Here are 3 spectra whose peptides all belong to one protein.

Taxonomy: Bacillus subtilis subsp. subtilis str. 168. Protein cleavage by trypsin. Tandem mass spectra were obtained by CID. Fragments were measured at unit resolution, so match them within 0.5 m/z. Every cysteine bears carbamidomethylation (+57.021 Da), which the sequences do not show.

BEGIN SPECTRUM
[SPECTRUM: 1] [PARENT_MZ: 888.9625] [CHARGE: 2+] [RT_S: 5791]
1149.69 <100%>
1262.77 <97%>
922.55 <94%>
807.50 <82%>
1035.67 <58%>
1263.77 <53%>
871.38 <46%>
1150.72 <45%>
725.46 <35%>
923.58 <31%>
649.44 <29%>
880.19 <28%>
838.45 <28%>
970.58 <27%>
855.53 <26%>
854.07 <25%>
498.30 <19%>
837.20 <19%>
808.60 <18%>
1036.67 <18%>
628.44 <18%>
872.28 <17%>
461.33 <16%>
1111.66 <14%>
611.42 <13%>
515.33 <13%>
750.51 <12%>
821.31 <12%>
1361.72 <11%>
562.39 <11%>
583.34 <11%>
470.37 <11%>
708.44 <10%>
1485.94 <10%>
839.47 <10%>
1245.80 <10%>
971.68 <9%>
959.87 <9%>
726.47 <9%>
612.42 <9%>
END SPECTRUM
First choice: LGMNVLNLDGTSTSVQK (99%)
Assigned peaks:
y4 461.33
b5-NH3 498.30
b5 515.33
y5 562.39
b6-NH3 611.42
b6 628.44
y6 649.44
b7-NH3 725.46
b7-NH3+i 726.47
y7 750.51
y8 807.50
y8+i 808.60
b8-NH3 838.45
b8-NH3+i 839.47
b8 855.53
precursor-H2O(2+) 880.19
y9 922.55
y9+i 923.58
b9 970.58
b9+i 971.68
y10 1035.67
y10+i 1036.67
b11-NH3 1111.66
y11 1149.69
y11+i 1150.72
y12-NH3 1245.80
y12 1262.77
y12+i 1263.77
y13 1361.72

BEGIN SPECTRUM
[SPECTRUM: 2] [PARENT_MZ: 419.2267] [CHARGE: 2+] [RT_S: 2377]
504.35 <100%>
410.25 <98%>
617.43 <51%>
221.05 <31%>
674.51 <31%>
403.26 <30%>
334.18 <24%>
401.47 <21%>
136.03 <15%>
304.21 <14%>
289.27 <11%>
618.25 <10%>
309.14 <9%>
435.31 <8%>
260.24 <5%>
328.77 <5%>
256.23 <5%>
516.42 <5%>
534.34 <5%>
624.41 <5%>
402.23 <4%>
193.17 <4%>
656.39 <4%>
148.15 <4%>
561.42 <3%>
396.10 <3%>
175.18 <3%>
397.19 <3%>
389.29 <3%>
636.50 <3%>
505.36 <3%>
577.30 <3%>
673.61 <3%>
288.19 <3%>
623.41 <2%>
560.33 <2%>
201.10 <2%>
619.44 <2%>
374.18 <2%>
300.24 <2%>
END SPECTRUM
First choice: YGLTVER (99%)
Assigned peaks:
y1 175.18
a2 193.17
b2 221.05
y2 304.21
y5(2+) 309.14
b3 334.18
y3 403.26
precursor-H2O(2+) 410.25
b4 435.31
y4 504.35
y4+i 505.36
b5-H2O 516.42
b5 534.34
y5 617.43
y5+i 618.25
y6-H2O 656.39
y6 674.51

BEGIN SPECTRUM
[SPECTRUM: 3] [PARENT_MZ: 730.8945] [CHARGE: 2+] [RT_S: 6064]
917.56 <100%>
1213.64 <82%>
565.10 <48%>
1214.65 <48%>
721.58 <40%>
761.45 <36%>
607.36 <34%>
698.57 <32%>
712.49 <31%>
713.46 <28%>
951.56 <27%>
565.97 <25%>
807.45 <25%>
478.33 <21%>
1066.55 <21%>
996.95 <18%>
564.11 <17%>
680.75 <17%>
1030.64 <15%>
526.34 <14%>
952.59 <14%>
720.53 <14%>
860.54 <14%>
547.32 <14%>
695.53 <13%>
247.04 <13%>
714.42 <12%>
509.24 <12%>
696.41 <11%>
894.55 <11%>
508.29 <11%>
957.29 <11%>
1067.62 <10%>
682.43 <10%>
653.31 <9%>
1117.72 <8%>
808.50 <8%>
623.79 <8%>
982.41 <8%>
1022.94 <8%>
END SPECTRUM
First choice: TLESIGVDVCVIR (99%)
Assigned peaks:
b5-H2O 526.34
y4 547.32
y11(2+) 623.79
b7-H2O 682.43
precursor-H2O(2+) 721.58
y6 761.45
y7 860.54
y8 917.56
y9 1030.64
y10 1117.72

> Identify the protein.
Aspartate carbamoyltransferase catalytic subunit (pyrB, P05654).

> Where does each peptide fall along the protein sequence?
LGMNVLNLDGTSTSVQK (61-77), TLESIGVDVCVIR (87-99), YGLTVER (230-236).

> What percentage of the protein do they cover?
37 of its 304 residues (12%).